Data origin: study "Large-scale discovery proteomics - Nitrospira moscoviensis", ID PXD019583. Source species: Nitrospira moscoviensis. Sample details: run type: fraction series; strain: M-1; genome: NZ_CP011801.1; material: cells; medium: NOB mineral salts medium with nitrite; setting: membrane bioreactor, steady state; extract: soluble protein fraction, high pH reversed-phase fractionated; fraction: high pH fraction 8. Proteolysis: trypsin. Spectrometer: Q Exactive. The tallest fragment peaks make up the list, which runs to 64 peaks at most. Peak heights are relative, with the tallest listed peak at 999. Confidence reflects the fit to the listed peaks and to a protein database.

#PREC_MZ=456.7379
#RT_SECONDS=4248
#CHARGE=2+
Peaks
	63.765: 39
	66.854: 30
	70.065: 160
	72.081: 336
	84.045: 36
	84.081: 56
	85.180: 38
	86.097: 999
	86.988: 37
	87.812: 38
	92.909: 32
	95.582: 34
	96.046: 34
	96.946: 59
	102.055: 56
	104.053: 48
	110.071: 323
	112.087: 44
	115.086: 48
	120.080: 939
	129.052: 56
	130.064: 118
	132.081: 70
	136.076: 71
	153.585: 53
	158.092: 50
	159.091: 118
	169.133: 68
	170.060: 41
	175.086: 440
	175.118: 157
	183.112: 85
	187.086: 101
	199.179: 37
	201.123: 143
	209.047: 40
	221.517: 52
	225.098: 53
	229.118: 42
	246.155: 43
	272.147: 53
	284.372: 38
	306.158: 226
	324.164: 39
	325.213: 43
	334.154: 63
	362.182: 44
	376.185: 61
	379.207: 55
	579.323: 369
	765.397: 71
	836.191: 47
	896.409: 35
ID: FWSLGFR (firm)
Modifications: none
Formula: C46H61N11O9
Mass error: -4.5 ppm
Backbone bonds with an ion: 4 of 6
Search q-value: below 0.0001
Source protein: Uncharacterized protein (NITMOv2_1878, A0A0K2GBH2)
Fragment matches: Imm-L/I 86.097, Imm-R-NH3 112.087, Imm-F 120.080, y1-NH3+ 158.092, Imm-W 159.091, y1+ 175.118, SL-H2O internal 183.112, SL internal 201.123, a2+ 306.158, b2+ 334.154, y3-NH3+ 362.182, y3+ 379.207, y5+ 579.323, y6+ 765.397